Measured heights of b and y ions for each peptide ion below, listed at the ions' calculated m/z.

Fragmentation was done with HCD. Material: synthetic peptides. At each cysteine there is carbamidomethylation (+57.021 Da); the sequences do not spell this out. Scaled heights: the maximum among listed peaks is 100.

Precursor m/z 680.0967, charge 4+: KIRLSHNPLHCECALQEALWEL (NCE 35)
132.102 / 74.6 [y1], 200.139 / 3.0 [b5^3+], 242.186 / 4.5 [b2], 261.145 / 17.9 [y2],
316.191 / 1.5 [b8^3+], 368.235 / 6.0 [b6^2+], 398.287 / 3.0 [b3], 425.256 / 25.4 [b7^2+],
447.224 / 10.4 [y3], 473.783 / 4.5 [b8^2+], 495.930 / 4.5 [b12^3+], 530.325 / 6.0 [b9^2+],
549.273 / 38.8 [b13^3+], 572.952 / 55.2 [b14^3+], 598.854 / 10.4 [b10^2+], 610.647 / 22.4 [b15^3+],
653.333 / 41.8 [b16^3+], 678.870 / 6.0 [b11^2+], 696.347 / 37.3 [b17^3+], 720.026 / 9.0 [b18^3+],
735.462 / 6.0 [b6], 743.391 / 14.9 [b12^2+], 819.747 / 3.0 [b20^3+], 823.406 / 19.4 [b13^2+],
849.505 / 19.4 [b7], 858.925 / 92.5 [b14^2+], 915.467 / 100.0 [b15^2+], 946.558 / 7.5 [b8],
979.496 / 28.4 [b16^2+], 1044.017 / 25.4 [b17^2+], 1059.642 / 4.5 [b9], 1079.536 / 37.3 [b18^2+],
1136.078 / 13.4 [b19^2+], 1196.701 / 4.5 [b10]

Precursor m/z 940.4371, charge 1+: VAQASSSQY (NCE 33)
171.113 / 25.0 [b2], 299.171 / 100.0 [b3], 310.140 / 24.0 [y2], 370.208 / 44.0 [b4],
397.172 / 9.0 [y3], 457.241 / 29.0 [b5], 544.273 / 8.0 [b6], 571.236 / 19.0 [y5],
631.305 / 7.0 [b7], 642.273 / 9.0 [y6], 759.363 / 8.0 [b8]

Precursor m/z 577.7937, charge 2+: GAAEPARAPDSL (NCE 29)
129.066 / 10.0 [b2], 132.102 / 3.0 [y1], 200.103 / 38.0 [b3], 219.134 / 6.0 [y2],
329.146 / 21.0 [b4], 413.725 / 35.0 [y8^2+], 431.214 / 5.0 [y4], 502.251 / 3.0 [y5],
512.246 / 2.0 [b11^2+], 653.337 / 3.0 [b7], 658.352 / 2.0 [y6], 724.374 / 4.0 [b8],
729.389 / 3.0 [y7], 826.442 / 100.0 [y8], 936.453 / 3.0 [b10], 955.484 / 6.0 [y9],
1023.485 / 2.0 [b11], 1026.521 / 3.0 [y10]

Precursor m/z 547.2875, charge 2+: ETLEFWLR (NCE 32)
175.119 / 23.0 [y1], 231.098 / 11.0 [b2], 288.203 / 27.0 [y2], 311.179 / 3.0 [y4^2+],
344.182 / 4.0 [b3], 432.242 / 2.0 [y6^2+], 473.224 / 2.0 [b4], 474.282 / 51.0 [y3],
621.351 / 100.0 [y4], 750.393 / 73.0 [y5], 863.477 / 47.0 [y6], 964.525 / 4.0 [y7]

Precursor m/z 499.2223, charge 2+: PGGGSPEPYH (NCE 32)
155.081 / 18.0 [b2], 156.077 / 100.0 [y1], 212.103 / 9.0 [b3], 269.124 / 9.0 [b4],
319.140 / 11.0 [y2], 321.648 / 5.0 [y5^2+], 356.156 / 17.0 [b5], 416.193 / 81.0 [y3],
453.209 / 3.0 [b6], 582.252 / 25.0 [b7], 642.288 / 25.0 [y5], 679.305 / 4.0 [b8],
729.320 / 6.0 [y6], 786.342 / 4.0 [y7], 842.368 / 7.0 [b9], 843.363 / 20.0 [y8],
900.385 / 60.0 [y9]

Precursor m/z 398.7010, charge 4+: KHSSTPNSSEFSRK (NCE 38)
147.113 / 79.0 [y1], 181.096 / 21.1 [b5^3+], 266.161 / 31.6 [b2], 269.161 / 10.5 [y4^2+],
271.140 / 10.5 [b5^2+], 351.177 / 10.5 [y9^3+], 353.193 / 5.3 [b3], 377.198 / 10.5 [y6^2+],
390.246 / 57.9 [y3], 420.714 / 10.5 [y7^2+], 477.736 / 15.8 [y8^2+], 526.262 / 10.5 [y9^2+],
537.314 / 100.0 [y4], 541.273 / 10.5 [b5], 666.357 / 36.9 [y5], 753.389 / 42.1 [y6],
840.421 / 31.6 [y7], 954.464 / 26.3 [y8]

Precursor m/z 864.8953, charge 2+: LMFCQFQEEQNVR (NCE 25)
175.119 / 30.0 [y1], 245.132 / 41.0 [b2], 274.187 / 13.0 [y2], 388.230 / 27.0 [y3],
392.200 / 19.0 [b3], 516.289 / 30.0 [y4], 552.231 / 13.0 [b4], 589.283 / 8.0 [y9^2+],
645.331 / 38.0 [y5], 669.299 / 40.0 [y10^2+], 680.289 / 18.0 [b5], 742.833 / 100.0 [y11^2+],
774.374 / 62.0 [y6], 808.353 / 15.0 [y12^2+], 827.358 / 19.0 [b6], 902.433 / 74.0 [y7],
955.416 / 12.0 [b7], 1049.501 / 82.0 [y8], 1084.459 / 9.0 [b8], 1177.560 / 46.0 [y9],
1213.502 / 6.0 [b9], 1337.590 / 32.0 [y10], 1341.560 / 4.0 [b10], 1455.603 / 3.0 [b11],
1484.659 / 19.0 [y11], 1554.672 / 4.0 [b12]

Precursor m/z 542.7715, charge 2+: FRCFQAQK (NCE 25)
147.113 / 59.0 [y1], 275.171 / 19.0 [y2], 304.177 / 11.0 [b2], 311.171 / 4.0 [y5^2+],
346.208 / 28.0 [y3], 370.171 / 13.0 [b5^2+], 405.689 / 23.0 [b6^2+], 464.207 / 5.0 [b3],
469.237 / 4.0 [y7^2+], 469.719 / 17.0 [b7^2+], 474.267 / 5.0 [y4], 611.276 / 15.0 [b4],
621.336 / 5.0 [y5], 739.334 / 54.0 [b5], 781.366 / 16.0 [y6], 810.372 / 81.0 [b6],
938.430 / 100.0 [b7]

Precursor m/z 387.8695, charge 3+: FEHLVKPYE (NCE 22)
148.060 / 40.0 [y1], 207.592 / 4.0 [b3^2+], 277.118 / 2.0 [b2], 311.124 / 2.0 [y2],
374.716 / 5.0 [y6^2+], 408.177 / 13.0 [y3], 414.177 / 24.0 [b3], 426.242 / 3.0 [b7^2+],
443.245 / 10.0 [y7^2+], 507.766 / 100.0 [y8^2+], 527.261 / 10.0 [b4], 536.271 / 20.0 [y4],
626.330 / 8.0 [b5], 635.340 / 14.0 [y5], 748.424 / 8.0 [y6], 754.425 / 2.0 [b6]

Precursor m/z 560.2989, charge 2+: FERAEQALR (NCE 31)
175.119 / 100.0 [y1], 277.118 / 21.0 [b2], 288.203 / 3.0 [y2], 359.240 / 11.0 [y3],
381.182 / 11.0 [b6^2+], 416.701 / 13.0 [b7^2+], 422.243 / 88.0 [y7^2+], 433.219 / 23.0 [b3],
486.765 / 3.0 [y8^2+], 487.299 / 39.0 [y4], 504.257 / 5.0 [b4], 616.341 / 18.0 [y5],
633.299 / 30.0 [b5], 687.378 / 63.0 [y6], 761.358 / 19.0 [b6], 832.395 / 62.0 [b7],
945.479 / 70.0 [b8]

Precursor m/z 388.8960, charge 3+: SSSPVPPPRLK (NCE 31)
147.113 / 2.0 [y1], 175.071 / 11.0 [b2], 305.705 / 26.0 [y5^2+], 354.232 / 100.0 [y6^2+],
359.156 / 3.0 [b4], 416.298 / 2.0 [y3], 458.225 / 3.0 [b5], 513.351 / 26.0 [y4],
610.404 / 51.0 [y5], 707.456 / 76.0 [y6], 806.525 / 4.0 [y7]